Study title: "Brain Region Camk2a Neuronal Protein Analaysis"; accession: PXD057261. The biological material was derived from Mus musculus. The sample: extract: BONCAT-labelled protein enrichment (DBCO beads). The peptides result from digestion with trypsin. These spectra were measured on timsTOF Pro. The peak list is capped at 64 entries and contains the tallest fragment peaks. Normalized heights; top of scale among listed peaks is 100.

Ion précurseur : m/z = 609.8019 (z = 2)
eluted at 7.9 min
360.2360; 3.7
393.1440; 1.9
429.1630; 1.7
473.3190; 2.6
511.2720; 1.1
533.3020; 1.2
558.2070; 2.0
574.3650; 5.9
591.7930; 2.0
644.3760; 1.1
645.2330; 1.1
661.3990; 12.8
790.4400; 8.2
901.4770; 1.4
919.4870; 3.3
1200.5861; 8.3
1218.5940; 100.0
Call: (pyro)-QSTEESTIGRK (0.99)
Elemental formula: C49H83N15O21 | Theoretical neutral mass: 1217.5888 Da | Mass error: +0.4 ppm | Share of listed intensity explained: 91% | Cleavages seen: 6 of 10 | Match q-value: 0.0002 | Protein match: Zinc transporter ZIP10 (Slc39a10, Q6P5F6) | Position in protein: 536-546 | Species: Mus musculus | Order taken from the database: Q1-T3, G9-K11
Fragment annotation: {"y(3)+": 360.2360, "b(4)+": 429.1630, "y(4)+": 473.3190, "b(5)+": 558.2070, "y(5)+": 574.3650, "y(6)-NH3+": 644.3760, "b(6)+": 645.2330, "y(6)+": 661.3990, "y(7)+": 790.4400, "y(8)-H2O+": 901.4770, "y(8)+": 919.4870, "precursor+": 1218.5940}